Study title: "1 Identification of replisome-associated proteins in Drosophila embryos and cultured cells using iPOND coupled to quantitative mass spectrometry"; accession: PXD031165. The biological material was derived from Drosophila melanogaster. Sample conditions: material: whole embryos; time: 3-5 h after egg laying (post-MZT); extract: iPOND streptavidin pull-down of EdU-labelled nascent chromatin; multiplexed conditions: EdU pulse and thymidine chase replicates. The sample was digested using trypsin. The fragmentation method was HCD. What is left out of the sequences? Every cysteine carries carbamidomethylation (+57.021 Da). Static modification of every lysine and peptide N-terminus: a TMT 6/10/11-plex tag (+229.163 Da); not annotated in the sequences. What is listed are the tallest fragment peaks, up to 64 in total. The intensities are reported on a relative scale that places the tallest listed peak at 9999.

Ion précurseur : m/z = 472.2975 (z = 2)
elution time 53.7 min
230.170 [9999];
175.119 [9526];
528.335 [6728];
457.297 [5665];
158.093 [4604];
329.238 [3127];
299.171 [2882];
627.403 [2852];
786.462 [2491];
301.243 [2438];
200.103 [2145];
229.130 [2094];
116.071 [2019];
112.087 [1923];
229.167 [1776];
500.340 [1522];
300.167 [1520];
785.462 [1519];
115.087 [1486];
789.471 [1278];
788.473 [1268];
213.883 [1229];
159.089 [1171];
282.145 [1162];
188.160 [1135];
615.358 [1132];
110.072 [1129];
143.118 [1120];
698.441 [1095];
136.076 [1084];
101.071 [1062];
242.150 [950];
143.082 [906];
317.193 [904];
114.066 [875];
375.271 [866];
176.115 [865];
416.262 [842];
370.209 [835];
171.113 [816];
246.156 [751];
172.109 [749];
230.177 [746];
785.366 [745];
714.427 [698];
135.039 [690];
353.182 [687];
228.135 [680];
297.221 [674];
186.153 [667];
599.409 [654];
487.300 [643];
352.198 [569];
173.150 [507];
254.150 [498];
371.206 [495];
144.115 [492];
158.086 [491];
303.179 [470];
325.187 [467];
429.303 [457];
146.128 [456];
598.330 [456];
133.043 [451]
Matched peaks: 230.170 is whole tag, 175.119 is y1+, 528.335 is b3+, 457.297 is b2+, 158.093 is y1-NH3+, 329.238 is b1+, 299.171 is int. QAV, 627.403 is b4+, 301.243 is a1+, 200.103 is int. QA, 229.130 is y2-NH3+, 112.087 is Imm-R-NH3, 500.340 is a3+, 300.167 is y3-NH3+, 115.087 is int. AA-CO, 615.358 is y6+, 143.118 is int. AV-CO, 698.441 is b5+, 101.071 is Imm-Q, 242.150 is int. AVA, 143.082 is int. AA, 317.193 is y3+, 416.262 is y4+, 370.209 is int. QAVA, 171.113 is int. AV, 246.156 is y2+, 172.109 is int. QA-CO, 599.409 is a4+, 487.300 is y5+, 429.303 is a2+, 598.330 is y6-NH3+
Sequences that fit:
1) VQAVAAR 99%
Chemical formula: C38[13C]4H75N12[15N]O11; Calculated mass: 942.5814 Da; Share of listed intensity explained: 70%; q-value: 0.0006; Organism: Drosophila melanogaster; Precursor neutral mass: 942.580 Da; Order not shown by the fragments: none